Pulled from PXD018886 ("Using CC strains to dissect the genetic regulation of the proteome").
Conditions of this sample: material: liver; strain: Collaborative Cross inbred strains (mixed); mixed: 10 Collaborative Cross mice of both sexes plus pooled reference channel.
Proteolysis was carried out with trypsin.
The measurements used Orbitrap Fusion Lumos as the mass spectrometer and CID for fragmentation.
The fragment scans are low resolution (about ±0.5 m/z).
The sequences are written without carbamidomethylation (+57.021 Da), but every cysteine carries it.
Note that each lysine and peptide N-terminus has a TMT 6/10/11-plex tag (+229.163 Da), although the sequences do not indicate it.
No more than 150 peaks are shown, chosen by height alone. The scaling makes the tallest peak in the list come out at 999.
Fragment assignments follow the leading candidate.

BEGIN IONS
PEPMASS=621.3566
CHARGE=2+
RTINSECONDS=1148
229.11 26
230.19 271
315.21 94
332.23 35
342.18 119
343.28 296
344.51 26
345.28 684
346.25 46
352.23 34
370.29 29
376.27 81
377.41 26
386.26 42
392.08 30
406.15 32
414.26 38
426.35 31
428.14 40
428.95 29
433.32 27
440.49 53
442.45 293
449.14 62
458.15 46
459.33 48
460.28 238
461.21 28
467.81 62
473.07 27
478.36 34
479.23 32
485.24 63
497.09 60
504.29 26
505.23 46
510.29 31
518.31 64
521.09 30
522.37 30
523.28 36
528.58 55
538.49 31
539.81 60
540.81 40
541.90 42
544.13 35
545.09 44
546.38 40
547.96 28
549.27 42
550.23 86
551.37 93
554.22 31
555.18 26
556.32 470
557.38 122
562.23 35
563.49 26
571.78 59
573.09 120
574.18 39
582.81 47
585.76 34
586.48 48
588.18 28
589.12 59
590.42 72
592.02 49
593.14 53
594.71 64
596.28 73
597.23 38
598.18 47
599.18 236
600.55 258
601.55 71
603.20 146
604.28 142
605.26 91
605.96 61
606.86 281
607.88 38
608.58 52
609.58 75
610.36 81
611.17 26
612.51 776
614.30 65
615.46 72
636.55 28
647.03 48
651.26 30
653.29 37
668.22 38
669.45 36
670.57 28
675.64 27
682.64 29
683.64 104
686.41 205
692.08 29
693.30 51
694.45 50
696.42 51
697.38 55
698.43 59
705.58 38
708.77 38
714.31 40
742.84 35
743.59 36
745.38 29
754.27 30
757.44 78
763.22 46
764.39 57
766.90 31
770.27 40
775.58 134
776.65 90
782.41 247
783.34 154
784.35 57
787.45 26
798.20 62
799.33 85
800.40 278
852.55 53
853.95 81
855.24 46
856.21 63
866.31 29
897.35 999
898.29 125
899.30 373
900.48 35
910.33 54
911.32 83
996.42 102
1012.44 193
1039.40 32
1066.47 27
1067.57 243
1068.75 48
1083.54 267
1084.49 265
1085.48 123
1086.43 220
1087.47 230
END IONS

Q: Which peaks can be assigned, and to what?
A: 345.28 y3 +VAR, 460.28 y4 +D, 686.41 y6 +PE, 800.40 y7 +N, 899.30 y8 +V, 343.28 b1 +L, 442.45 b2 +V, 556.32 b3 +N, 897.35 b6 +PED, 996.42 b7 +V, 1067.57 b8 +A, 315.21 a1, 782.41 b5 or y7-18, 612.51 prec-18^2+, 461.21 y4 13C, 557.38 b3 13C, 898.29 b6 13C, 900.48 y8 13C, 1068.75 b8 13C

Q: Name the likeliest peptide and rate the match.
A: LVNPEDVAR
Estimated confidence: 0.99

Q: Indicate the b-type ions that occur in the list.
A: b1, b2, b3, b6, b7 and b8.

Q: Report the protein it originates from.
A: Heat shock 70 kDa protein 14 (Hspa14, Q99M31), residues 110 to 118.

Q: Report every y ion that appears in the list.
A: y3, y4, y6, y7 and y8.

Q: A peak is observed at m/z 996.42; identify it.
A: Ion b7 is the peak at m/z 996.42: the first 7 residues (LVNPEDV), charge 1+.